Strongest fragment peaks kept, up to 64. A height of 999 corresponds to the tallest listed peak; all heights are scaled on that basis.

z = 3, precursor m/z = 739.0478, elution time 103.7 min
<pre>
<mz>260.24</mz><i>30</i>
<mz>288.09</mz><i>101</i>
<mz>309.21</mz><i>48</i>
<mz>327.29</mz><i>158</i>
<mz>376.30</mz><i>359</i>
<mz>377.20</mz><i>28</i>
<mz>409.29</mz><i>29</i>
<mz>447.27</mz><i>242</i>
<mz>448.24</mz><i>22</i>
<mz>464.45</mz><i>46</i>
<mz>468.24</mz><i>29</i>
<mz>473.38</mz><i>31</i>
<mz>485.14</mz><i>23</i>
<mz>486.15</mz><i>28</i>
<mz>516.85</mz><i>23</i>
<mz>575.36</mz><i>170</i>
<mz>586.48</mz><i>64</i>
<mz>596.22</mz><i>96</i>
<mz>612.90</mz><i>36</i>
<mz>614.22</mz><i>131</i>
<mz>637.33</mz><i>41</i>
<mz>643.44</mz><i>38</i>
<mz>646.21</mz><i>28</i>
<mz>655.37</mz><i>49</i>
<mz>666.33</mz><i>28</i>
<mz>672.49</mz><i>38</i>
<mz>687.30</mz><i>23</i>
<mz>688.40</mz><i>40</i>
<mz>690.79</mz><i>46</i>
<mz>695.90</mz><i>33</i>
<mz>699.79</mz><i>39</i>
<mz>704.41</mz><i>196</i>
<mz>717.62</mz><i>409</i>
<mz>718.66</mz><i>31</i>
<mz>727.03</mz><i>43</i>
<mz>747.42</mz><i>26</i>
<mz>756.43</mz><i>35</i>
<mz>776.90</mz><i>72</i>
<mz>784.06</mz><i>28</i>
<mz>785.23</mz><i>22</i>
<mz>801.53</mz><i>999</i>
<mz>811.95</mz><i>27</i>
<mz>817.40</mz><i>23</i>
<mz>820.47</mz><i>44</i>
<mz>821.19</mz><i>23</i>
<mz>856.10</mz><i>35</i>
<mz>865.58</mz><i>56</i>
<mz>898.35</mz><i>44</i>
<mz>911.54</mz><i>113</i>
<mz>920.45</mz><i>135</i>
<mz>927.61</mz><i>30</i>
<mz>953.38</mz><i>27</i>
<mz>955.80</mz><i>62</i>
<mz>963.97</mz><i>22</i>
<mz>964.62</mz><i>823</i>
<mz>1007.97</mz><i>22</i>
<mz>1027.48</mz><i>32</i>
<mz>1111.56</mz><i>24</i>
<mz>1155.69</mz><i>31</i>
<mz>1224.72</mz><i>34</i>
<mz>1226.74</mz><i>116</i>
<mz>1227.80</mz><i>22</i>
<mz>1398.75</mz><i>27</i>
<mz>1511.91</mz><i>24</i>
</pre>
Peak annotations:
288.09  b3+
376.30  y1+
377.20  y1+ 13C
409.29  y5++
447.27  y2+
448.24  y2+ 13C
473.38  y7++
486.15  b5+
516.85  y8++
575.36  y3+
596.22  b6-H2O+
614.22  b6+
655.37  b13-H2O++
688.40  y11++
690.79  b14-H2O++
699.79  b14++
704.41  y4+
747.42  b15-H2O++
756.43  b15++
801.53  y13++
811.95  b16-H2O++
817.40  y5+
865.58  y14++
911.54  b18-H2O++
920.45  b18++
927.61  y7-H2O+
953.38  b9+
964.62  y16++
1007.97  y17++
1398.75  b14+
First choice: [Acetyl]-SASPTQPELTESGAIEQAK[TMT6plex] (prob. 99%)
Modifications: acetylation on the N-terminus and a TMT 6/10/11-plex tag on K19
Formula: C91[13C]4H156N23[15N]O36
Monoisotopic mass: 2214.1219 Da
Error: -0.1 ppm
From protein: 26S proteasome non-ATPase regulatory subunit 11 (PAPYR_1388, A0ABQ8UUI3)
Precursor neutral mass: 2214.122 Da
Residues whose order the peaks leave open: S1-A2, P4-T5, P7-E8, T10-E11, G13-A14

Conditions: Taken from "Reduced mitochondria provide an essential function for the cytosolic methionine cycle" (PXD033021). Sample from Paratrimastix pyriformis. Sample conditions: material: cells; tmt channels: differential centrifugation subcellular fractions (LOPIT). Peptides were produced with trypsin as the protease. Precursors were fragmented using CID; instrument: Orbitrap Fusion. Fragment m/z values are accurate only to about 0.5.